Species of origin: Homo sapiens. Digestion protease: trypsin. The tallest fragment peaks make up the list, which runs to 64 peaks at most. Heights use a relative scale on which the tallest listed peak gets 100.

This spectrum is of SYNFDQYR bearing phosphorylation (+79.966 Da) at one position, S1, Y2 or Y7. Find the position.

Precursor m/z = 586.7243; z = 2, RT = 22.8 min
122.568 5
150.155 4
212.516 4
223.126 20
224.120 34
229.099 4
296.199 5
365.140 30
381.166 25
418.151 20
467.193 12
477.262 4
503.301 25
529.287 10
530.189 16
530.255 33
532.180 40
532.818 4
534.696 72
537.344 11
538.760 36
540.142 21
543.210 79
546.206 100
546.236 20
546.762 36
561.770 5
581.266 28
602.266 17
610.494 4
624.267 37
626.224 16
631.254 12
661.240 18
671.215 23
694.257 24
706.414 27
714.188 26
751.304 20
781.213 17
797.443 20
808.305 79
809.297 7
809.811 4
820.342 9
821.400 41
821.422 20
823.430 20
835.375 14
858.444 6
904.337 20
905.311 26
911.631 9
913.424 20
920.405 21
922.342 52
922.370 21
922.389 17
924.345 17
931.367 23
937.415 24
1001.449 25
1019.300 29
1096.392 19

A fit to y(3) at 546.206, y(5) at 808.305 and y(6) at 922.342 is obtained with Y7 and not with Y2. Looking at y(7)^2+ at 543.210, y(3) at 546.206 and y(5) at 808.305, the match is with Y7, not with S1. It is on Y7, making the peptide SYNFDQY(+79.97)R.

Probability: 0.99
Fragment ions:
* 546.21 = y(3)
* 543.21 = y(7)^2+
* 808.31 = y(5)
* 534.70 = y(7)-17^2+
* 922.34 = y(6)
* 365.14 = b(3)
* 905.31 = y(6)-17
* 418.15 = y(2)
* 904.34 = y(6)-18
* 661.24 = y(4)